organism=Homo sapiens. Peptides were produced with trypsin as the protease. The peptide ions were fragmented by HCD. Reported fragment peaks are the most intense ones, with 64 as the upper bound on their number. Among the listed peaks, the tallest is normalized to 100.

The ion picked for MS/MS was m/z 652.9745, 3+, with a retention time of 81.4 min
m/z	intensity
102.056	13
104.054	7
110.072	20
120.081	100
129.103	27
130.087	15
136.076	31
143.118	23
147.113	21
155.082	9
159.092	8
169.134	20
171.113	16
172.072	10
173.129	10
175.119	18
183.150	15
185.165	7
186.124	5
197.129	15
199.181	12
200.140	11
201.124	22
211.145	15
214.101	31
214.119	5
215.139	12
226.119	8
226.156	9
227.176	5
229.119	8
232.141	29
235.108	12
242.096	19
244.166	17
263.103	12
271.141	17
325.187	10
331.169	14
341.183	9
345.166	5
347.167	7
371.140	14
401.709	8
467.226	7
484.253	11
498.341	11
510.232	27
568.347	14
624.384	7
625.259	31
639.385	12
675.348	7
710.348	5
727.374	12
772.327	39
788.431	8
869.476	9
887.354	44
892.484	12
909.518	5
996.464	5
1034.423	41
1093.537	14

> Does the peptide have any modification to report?
Nope.

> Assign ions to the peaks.
- imm F, 120.081
- y7, 887.354
- y8, 1034.423
- y6, 772.327
- imm Y, 136.076
- y5, 625.259
- y2, 232.141
- y4, 510.232
- int(PV-CO), 169.134
- y1, 175.119
- b3, 271.141
- int(PV), 197.129
- int(FD-CO), 235.108
- b8, 727.374
- int(FD), 263.103
- b5, 484.253
- b2, 172.072
- int(VSGP), 341.183
- int(GP), 155.082
- b5-NH3, 467.226
- y3, 347.167
- int(VN), 214.119
- b8-NH3, 710.348
- int(VN-CO), 186.124

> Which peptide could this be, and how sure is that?
NGVNVVSGPVFDFDYDGR (99%)

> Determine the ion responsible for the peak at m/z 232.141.
m/z 232.141 = y2; the last 2 residues (GR), charge 1+.

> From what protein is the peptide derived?
Ectonucleotide pyrophosphatase/phosphodiesterase family member 1 (ENPP1, P22413), residues 789 to 806.

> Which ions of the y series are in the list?
y1, y2, y3, y4, y5, y6, y7 and y8.